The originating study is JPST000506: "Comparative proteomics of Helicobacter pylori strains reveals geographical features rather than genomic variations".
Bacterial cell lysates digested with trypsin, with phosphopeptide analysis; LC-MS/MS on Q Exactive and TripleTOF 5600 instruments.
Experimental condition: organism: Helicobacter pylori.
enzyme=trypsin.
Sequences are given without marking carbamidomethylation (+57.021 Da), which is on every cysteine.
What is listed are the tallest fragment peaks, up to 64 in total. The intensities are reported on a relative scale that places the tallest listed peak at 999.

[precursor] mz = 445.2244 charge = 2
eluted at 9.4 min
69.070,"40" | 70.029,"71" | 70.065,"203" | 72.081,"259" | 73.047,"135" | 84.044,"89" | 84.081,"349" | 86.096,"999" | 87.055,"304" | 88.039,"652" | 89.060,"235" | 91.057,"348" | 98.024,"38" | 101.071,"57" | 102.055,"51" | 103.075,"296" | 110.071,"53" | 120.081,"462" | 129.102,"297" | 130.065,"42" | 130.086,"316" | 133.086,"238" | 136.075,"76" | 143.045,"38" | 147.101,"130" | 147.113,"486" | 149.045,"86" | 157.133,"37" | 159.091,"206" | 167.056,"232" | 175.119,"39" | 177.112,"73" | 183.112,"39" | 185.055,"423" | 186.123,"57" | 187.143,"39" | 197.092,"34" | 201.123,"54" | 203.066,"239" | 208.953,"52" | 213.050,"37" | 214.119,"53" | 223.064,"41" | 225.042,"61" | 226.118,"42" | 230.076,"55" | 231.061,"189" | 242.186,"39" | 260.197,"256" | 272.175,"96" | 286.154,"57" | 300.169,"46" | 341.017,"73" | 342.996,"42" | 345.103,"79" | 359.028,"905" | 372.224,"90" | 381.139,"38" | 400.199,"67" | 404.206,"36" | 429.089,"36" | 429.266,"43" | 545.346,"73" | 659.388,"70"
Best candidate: DDNVWLK 0.80
Measured neutral mass: 888.434 Da
Annotated peaks: y1+ = 147.113; y2+ = 260.197; y4+ = 545.346; y5+ = 659.388; b2+ = 231.061; b3+ = 345.103; y1-H2O+ = 129.102; y1-NH3+ = 130.086; y2-H2O+ = 242.186; b2-H2O+ = 213.050; a1+ = 88.039; a2+ = 203.066; internal NVW = 400.199; Imm-V = 72.081; Imm-K-NH3 = 84.081; Imm-L/I = 86.096; Imm-N = 87.055; Imm-W = 159.091